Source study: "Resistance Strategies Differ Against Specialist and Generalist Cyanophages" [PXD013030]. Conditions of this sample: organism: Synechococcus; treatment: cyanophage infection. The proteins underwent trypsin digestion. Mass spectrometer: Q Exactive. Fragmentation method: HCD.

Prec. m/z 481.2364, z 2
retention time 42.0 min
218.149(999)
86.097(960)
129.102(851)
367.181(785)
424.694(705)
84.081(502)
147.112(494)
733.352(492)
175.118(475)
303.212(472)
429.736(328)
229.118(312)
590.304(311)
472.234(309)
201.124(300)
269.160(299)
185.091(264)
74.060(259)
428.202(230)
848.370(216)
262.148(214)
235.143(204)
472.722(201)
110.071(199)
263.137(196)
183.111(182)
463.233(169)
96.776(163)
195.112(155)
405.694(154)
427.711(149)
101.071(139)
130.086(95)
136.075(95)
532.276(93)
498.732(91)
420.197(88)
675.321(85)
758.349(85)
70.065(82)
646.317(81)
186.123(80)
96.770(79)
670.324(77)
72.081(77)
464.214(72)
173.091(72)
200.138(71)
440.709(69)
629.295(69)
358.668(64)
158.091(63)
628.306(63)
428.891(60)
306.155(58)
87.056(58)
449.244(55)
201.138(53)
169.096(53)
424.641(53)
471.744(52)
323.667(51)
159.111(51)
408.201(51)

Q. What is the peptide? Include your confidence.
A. LDSNNDKR
Probability: 99%

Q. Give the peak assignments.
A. 84.081 imm. K-NH3; 86.097 imm. L/I; 87.056 imm. N; 158.091 y_1-NH3; 175.118 y_1; 201.124 a_2; 229.118 b_2; 303.212 y_2; 323.667 y_5^2; 358.668 y_6-NH3^2; 367.181 y_6^2; 424.694 y_7^2; 472.234 p-H2O^2; 472.722 p-NH3^2; 532.276 y_4; 628.306 y_5-H2O; 629.295 y_5-NH3; 646.317 y_5; 733.352 y_6; 848.370 y_7

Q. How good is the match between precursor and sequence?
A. The m/z calculates to 481.2385, so the error is -4.4 ppm.